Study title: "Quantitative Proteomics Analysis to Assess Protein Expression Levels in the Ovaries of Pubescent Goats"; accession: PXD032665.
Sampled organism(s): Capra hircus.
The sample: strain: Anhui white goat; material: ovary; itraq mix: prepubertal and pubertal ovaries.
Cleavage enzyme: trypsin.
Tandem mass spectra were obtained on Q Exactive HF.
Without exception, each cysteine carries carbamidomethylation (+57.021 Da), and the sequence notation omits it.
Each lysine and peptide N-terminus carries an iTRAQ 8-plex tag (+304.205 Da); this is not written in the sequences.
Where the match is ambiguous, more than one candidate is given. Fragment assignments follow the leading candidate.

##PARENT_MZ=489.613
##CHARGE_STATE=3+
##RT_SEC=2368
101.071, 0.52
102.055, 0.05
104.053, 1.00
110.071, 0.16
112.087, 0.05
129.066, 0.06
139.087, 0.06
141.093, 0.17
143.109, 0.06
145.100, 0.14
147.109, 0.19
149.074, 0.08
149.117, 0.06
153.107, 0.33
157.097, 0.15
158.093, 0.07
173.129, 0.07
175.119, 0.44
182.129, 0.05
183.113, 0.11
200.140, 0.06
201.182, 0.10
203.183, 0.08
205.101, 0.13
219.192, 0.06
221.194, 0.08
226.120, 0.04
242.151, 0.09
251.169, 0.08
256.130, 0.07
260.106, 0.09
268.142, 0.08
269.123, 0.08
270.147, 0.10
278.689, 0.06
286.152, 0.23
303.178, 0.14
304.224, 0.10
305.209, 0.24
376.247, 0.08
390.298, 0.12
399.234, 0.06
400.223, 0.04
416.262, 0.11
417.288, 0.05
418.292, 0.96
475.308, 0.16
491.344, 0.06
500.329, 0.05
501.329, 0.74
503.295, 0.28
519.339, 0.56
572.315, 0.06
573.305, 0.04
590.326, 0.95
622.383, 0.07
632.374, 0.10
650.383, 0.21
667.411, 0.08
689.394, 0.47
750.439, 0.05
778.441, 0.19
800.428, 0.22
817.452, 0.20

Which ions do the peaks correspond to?
y(1) +R: 175.12
y(2) +Q: 303.18
y(3) +L: 416.26
y(4) +S: 503.30
y(5) +S: 590.33
y(6) +V: 689.39
y(7) +Q: 817.45
b(1) +L: 418.29
b(2) +T: 519.34
b(3) +M: 650.38
b(4) +Q: 778.44
y(1)-17: 158.09
y(2)-17: 286.15
y(3)-17: 399.23
y(5)-18: 572.32
y(5)-17: 573.31
y(7)-17: 800.43
y(7)-18(2+): 400.22
b(2)-18: 501.33
b(3)-18: 632.37
a(1): 390.30
a(2): 491.34
a(3): 622.38
int. LQ: 242.15
int. MQ: 260.11
imm. Q: 101.07
imm. M: 104.05
imm. R-17: 112.09

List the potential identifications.
LTMQVSSLQR
Probability: 99%

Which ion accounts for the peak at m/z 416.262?
mz=416.262; ion=y(3); description=the last 3 residues (LQR), charge 1+

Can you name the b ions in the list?
b1, b2, b3 and b4.